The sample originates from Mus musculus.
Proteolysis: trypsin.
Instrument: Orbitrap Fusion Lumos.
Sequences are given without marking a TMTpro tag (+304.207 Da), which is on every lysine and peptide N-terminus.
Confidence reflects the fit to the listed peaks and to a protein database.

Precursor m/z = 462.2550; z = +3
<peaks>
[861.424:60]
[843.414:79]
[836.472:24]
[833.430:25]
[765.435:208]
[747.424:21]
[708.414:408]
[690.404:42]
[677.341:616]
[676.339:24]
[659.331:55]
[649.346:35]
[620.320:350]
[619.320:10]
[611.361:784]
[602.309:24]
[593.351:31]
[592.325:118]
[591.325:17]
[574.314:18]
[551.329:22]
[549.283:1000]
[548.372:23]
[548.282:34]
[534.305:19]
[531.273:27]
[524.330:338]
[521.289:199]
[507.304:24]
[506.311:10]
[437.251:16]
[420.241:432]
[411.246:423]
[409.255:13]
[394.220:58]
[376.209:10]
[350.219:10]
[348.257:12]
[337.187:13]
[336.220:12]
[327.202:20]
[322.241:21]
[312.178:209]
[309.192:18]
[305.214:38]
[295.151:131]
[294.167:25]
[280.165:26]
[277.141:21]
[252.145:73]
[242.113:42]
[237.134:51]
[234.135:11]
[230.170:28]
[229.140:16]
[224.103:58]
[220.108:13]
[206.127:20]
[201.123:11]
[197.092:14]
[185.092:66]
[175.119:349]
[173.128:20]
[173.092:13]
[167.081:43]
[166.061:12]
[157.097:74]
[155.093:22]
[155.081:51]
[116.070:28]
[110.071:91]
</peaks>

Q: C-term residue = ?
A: R, arginine.

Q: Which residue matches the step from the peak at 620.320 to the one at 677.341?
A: The difference is 57.021, which corresponds to glycine (G), residue mass 57.021.

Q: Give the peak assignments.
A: 175.12 -> y(1) | 312.18 -> y(2) | 411.25 -> y(3) | 206.13 -> y(3) 2+ | 524.33 -> y(4) | 611.36 -> y(5) | 708.41 -> y(6) | 765.44 -> y(7) | 836.47 -> y(8) | 420.24 -> b(1) | 549.28 -> b(2) | 620.32 -> b(3) | 677.34 -> b(4) | 861.42 -> b(6) | 294.17 -> y(2)-H2O | 295.15 -> y(2)-NH3 | 394.22 -> y(3)-NH3 | 507.30 -> y(4)-NH3 | 593.35 -> y(5)-H2O | 690.40 -> y(6)-H2O | 747.42 -> y(7)-H2O | 531.27 -> b(2)-H2O | 602.31 -> b(3)-H2O | 659.33 -> b(4)-H2O | 843.41 -> b(6)-H2O | 521.29 -> a(2) | 592.33 -> a(3) | 649.35 -> a(4) | 833.43 -> a(6) | 155.08 -> internal GP | 157.10 -> internal PS-CO | 167.08 -> internal PS-H2O | 173.13 -> internal SI-CO | 185.09 -> internal PS | 201.12 -> internal SI | 224.10 -> internal GPS-H2O | 237.13 -> internal VH | 242.11 -> internal GPS | 350.22 -> internal IVH | 437.25 -> internal SIVH | 534.31 -> internal PSIVH | 110.07 -> Imm-H | 305.21 -> cleaved tag

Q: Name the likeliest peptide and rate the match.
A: DEAGPSIVHR
Probability correct: 99%

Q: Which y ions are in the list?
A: y1, y2, y3, y4, y5, y6, y7 and y8.

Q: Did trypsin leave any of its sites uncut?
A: Zero missed sites.